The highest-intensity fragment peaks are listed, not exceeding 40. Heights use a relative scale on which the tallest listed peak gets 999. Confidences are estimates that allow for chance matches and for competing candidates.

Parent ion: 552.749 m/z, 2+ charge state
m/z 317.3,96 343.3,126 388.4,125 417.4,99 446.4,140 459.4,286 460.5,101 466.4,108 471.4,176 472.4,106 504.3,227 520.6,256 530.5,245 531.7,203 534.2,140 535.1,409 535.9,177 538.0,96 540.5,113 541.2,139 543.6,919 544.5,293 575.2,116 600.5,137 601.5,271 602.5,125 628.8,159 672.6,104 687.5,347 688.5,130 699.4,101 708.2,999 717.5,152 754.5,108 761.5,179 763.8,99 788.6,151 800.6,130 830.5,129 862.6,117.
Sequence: DDDSAAAAAAAR
Est. probability: 99%
Modifications: none; Chemical formula: C42H69N15O20; Calculated monoisotopic mass: 1103.4843 Da; Explained intensity: 37%; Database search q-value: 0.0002; Protein's organism: Selaginella moellendorffii; Order taken from the database: D1-S4, A10-R12
What each peak is:
y3 317.3
y4 388.4
y5 459.4
y5 isotope 460.5
b5 504.3
y6 530.5
prec-H2O^2 543.6
b6 575.2
y7 601.5
y7 isotope 602.5
y8 672.6
b8-H2O 699.4
b8 717.5
b9 788.6

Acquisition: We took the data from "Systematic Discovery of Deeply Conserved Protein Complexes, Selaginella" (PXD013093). organism=Selaginella moellendorffii. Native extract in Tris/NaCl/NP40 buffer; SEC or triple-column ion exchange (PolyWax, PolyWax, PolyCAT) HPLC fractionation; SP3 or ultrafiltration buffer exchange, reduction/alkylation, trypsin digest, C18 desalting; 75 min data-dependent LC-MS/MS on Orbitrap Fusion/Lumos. The sample: run type: fraction series; material: green tissue; extract: native protein extract, size exclusion chromatography; fraction: SEC fraction 03. Digested with trypsin. The instrument in this experiment was Orbitrap Fusion Lumos. Fragment m/z values are accurate only to about 0.5.